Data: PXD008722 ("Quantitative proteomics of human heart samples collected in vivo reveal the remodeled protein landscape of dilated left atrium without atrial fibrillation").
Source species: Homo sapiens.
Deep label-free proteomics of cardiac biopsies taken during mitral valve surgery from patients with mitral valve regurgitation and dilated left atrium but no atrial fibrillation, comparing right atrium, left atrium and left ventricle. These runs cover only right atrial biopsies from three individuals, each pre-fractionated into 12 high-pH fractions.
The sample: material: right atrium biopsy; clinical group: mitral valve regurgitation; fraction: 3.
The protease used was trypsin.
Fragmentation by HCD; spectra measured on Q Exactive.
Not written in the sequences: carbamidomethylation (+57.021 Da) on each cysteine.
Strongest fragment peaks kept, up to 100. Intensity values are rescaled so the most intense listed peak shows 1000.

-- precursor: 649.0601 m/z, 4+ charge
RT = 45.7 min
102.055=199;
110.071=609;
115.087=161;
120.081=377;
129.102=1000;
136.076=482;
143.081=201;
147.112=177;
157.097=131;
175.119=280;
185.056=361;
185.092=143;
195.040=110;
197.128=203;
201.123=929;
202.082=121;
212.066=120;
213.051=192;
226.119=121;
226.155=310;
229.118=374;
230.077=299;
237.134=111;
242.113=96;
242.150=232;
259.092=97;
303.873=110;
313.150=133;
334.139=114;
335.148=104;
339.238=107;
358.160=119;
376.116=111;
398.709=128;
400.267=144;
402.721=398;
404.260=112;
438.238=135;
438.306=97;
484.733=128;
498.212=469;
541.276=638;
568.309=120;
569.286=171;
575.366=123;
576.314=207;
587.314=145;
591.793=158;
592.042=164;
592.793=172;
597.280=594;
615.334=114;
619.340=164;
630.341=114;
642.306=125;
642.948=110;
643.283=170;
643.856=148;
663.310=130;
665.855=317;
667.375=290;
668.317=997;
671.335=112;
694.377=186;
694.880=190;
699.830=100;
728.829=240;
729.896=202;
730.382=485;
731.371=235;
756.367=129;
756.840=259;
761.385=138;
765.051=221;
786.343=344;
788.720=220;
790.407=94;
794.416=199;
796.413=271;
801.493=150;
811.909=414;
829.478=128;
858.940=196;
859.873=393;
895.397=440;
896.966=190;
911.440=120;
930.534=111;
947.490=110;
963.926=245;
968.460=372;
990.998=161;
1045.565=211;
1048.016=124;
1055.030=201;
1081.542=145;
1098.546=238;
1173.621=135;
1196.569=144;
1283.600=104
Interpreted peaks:
- 175.119: y1+ +R
- 335.148: y2+ +C
- 498.212: y3+ +Y
- 597.280: y4+ +V
- 668.317: y5+ +A
- 796.413: y6+ +K
- 398.709: y6++
- 911.440: y7+ +D
- 968.460: y8+ +G
- 484.733: y8++
- 1081.542: y9+ +L
- 541.276: y9++
- 1196.569: y10+ +D
- 663.310: y11++ +E
- 728.829: y12++ +M
- 786.343: y13++ +D
- 859.873: y14++ +F
- 895.397: y15++ +A
- 963.926: y16++ +H
- 642.948: y16+++
- 756.367: y19+++ +KIV
- 788.720: y20+++ +P
- 591.793: y20++++
- 230.077: b2+ +DN
- 568.309: b5+ +PKI
- 667.375: b6+ +V
- 402.721: b7++ +H
- 438.238: b8++ +A
- 569.286: b10++ +FD
- 756.840: b13++ +MED
- 212.066: b2-H2O+
- 213.051: b2-NH3+
- 202.082: a2+
- 201.123: DL-CO internal
- 226.155: PK internal
- 229.118: DL internal
- 237.134: VH internal
- 334.139: AFD internal
- 339.238: PKI internal
- 358.160: EDL internal
- 376.116: DME internal
- 438.306: PKIV internal
- 575.366: PKIVH internal
- 102.055: imm. E
- 110.071: imm. H
- 120.081: imm. F
- 136.076: imm. Y
- 592.042: y20++++ isotope
- 643.283: y16+++ isotope
Potential peptides: {"DNPKIVHAFDMEDLGDKAVYCR": "near certain"}
Modified residues: only the fixed ones | Backbone bonds with an ion: 19 of 21 | From protein: CDGSH iron-sulfur domain-containing protein 1 (CISD1, Q9NZ45) | Location: 52-73 | Protein's organism: Homo sapiens | Order not fixed by the main ion series: D1-N2, K4-I5